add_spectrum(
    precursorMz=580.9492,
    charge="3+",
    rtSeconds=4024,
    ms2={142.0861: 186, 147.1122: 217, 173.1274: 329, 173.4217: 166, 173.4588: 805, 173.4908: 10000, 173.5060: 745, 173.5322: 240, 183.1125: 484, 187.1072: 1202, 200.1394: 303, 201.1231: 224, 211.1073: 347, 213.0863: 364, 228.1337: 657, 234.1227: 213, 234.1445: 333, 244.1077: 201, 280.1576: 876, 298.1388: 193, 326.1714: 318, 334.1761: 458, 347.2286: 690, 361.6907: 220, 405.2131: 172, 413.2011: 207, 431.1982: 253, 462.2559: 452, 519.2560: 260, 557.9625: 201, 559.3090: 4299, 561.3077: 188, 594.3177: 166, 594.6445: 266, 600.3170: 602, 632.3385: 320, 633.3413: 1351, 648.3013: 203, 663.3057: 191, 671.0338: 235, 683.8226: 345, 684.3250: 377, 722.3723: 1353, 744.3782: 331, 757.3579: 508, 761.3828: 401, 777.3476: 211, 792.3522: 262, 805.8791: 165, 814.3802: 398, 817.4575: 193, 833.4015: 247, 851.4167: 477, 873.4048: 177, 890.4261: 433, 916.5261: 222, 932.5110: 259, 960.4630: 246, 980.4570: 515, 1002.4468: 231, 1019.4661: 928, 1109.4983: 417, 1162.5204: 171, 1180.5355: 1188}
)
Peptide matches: {"LNFK[Carboxymethyl]AEEEYPDLSK": "75%"}
Fragment annotation: 559.3090 is y5 | 722.3723 is y6 | 1180.5355 is y10 | 1019.4661 is b8 | 280.1576 is y5(2+) | 347.2286 is y3 | 228.1337 is b2 | 980.4570 is y8 | 757.3579 is y12(2+) | 183.1125 is internal LS-18 | 851.4167 is y7 | 334.1761 is internal FK[Carboxymethyl] | 462.2559 is y4 | 890.4261 is b7 | 1109.4983 is y9 | 761.3828 is b6 | 814.3802 is y13(2+) | 684.3250 is y11(2+) iso1 | 213.0863 is internal PD | 211.1073 is b2-17 | 683.8226 is y11(2+) | 234.1445 is y2 | 173.1274 is internal LS-28 | 632.3385 is b5 | 326.1714 is internal PDL | 200.1394 is a2 | 519.2560 is internal NFK[Carboxymethyl]A | 833.4015 is y7-18 | 1002.4468 is b8-17 | 201.1231 is internal LS | 361.6907 is y6(2+) | 147.1122 is y1 | 413.2011 is internal PDLS | 561.3077 is b4 | 873.4048 is b7-17 | 405.2131 is internal FK[Carboxymethyl]A | 1162.5204 is y10-18

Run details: Species of origin: Sus scrofa. Digested with trypsin. Instrument = Orbitrap Fusion.